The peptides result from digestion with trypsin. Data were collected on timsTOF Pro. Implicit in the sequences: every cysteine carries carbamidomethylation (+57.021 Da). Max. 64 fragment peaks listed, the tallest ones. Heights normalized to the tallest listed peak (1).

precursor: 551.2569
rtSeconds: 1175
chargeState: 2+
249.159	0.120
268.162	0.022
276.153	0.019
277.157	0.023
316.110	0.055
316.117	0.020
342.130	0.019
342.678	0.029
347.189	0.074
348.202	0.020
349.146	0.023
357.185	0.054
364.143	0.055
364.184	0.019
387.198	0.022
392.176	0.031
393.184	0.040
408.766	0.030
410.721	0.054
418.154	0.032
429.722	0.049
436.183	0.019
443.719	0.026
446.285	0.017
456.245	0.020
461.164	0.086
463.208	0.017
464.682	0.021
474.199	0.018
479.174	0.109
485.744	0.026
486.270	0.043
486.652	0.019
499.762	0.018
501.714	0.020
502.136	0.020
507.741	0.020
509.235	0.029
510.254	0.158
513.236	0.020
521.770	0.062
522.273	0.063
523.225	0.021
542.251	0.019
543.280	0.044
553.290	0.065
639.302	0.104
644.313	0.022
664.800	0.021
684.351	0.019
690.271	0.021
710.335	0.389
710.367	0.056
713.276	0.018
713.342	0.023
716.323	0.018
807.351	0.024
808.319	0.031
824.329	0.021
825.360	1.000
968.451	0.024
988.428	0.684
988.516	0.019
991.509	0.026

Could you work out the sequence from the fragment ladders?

The neutral mass is 1100.499 Da for the 2+ precursor at m/z 551.2569.

y ladder, read from the C-terminal end, beginning with water plus a proton (19.018):
y2 276.153: +257.135 = possibly A + W, or E + K, or R + T
y3 347.189: +71.036 = A
y4 510.254: +163.065 = Y
y5 639.302: +129.048 = E
y6 710.335: +71.033 = A
y7 825.360: +115.025 = D
y8 988.428: +163.068 = Y
Spacing between the final y ion and MH+: 113.08 = L/I

We read the b series from the N-terminus, starting from a proton (1.007):
b2 277.157: +276.150 = possibly L/I + Y
b3 392.176: +115.019 = D

Result: LYDAEYA{257.135}, incomplete where a mass is shown. Each L may be isoleucine.

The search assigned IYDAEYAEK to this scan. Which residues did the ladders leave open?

257.135: EK, 257.138 by calculation
Whole peptide: calculated 1100.503 Da, measured 1100.499.

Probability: 99%
Peaks accounted for: y2 = 276.153 | y3 = 347.189 | y4 = 510.254 | y5 = 639.302 | y6 = 710.335 | y7 = 825.360 | y8 = 988.428 | b2 = 277.157 | b3 = 392.176 | y7-H2O = 807.351 | a2 = 249.159 | a3 = 364.184 | p-H2O++ = 542.251 | DAE internal = 316.110 | YDAE internal = 479.174